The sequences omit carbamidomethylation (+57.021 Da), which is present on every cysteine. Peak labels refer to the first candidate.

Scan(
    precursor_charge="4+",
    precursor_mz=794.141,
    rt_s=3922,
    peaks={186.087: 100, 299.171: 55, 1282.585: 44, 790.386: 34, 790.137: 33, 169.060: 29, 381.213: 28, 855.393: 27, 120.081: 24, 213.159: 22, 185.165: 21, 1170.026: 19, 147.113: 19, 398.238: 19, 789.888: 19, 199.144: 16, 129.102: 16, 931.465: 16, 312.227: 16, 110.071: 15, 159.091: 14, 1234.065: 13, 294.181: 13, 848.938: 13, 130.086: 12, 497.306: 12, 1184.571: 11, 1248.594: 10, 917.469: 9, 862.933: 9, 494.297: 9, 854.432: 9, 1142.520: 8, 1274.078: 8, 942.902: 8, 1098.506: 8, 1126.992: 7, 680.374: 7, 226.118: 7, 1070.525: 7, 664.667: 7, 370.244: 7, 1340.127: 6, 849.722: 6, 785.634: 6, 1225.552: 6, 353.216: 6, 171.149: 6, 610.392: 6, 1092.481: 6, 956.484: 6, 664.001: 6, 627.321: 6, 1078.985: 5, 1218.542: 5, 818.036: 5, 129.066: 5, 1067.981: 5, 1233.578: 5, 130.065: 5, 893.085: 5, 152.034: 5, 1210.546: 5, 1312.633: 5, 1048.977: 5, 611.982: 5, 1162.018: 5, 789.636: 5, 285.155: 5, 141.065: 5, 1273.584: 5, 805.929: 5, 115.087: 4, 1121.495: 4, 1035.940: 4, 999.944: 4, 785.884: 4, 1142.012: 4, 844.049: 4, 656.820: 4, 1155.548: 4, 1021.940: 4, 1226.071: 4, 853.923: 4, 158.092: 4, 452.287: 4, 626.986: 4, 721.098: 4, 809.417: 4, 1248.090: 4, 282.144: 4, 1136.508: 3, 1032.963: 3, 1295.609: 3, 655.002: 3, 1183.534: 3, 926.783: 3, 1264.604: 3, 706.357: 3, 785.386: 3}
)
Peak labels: none made
Proposed peptide: unassigned

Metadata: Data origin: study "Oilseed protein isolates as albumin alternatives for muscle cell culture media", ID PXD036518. Conditions of this sample: organism: Brassica napus; material: rapeseed protein isolate; extract: alkaline extraction, acid precipitation, soluble at pH 7.2, ultrafiltration 3 kDa. The protein sample was treated with trypsin for digestion. Mass spectrometer Orbitrap Exploris 480, fragmentation HCD.